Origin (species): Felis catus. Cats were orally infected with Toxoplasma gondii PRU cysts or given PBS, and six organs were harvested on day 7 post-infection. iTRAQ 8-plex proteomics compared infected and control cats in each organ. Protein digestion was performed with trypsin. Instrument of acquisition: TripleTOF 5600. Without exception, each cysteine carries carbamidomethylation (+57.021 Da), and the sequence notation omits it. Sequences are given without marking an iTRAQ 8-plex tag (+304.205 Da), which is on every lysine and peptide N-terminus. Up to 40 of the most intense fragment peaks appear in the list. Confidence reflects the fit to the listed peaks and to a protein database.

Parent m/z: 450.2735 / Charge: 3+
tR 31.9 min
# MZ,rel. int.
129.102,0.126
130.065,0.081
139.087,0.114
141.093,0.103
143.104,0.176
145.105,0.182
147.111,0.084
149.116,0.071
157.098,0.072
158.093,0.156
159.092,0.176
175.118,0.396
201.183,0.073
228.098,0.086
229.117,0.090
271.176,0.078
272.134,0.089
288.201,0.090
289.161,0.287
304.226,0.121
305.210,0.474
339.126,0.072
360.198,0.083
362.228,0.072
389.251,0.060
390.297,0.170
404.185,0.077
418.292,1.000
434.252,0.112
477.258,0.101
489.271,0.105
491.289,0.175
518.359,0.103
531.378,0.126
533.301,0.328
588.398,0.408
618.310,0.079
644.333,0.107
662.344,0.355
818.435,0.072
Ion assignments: 175.118 y(1), 288.201 y(2), 389.251 y(3), 533.301 y(5), 662.344 y(6), 818.435 y(8), 418.292 b(1), 531.378 b(2), 588.398 b(3), 158.093 y(1)-NH3, 271.176 y(2)-NH3, 644.333 y(6)-H2O, 390.297 a(1), 129.102 internal GV-CO, 157.098 internal GV, 229.117 internal VE, 305.210 intact tag
Possible peptides: {"LLGVEGSTLR": "99%"}
Mods: only the fixed ones
Molecular formula: C52[13C]7H105N16[15N]O18
Error: -3.1 ppm
Explained intensity: 61%
Backbone bonds with an ion: 8 of 9
Protein match: Myosin IC (MYO1C, A0ABI8ALD7)
Precursor neutral mass: 1347.799 Da
Stretches of unproven order: G6-S7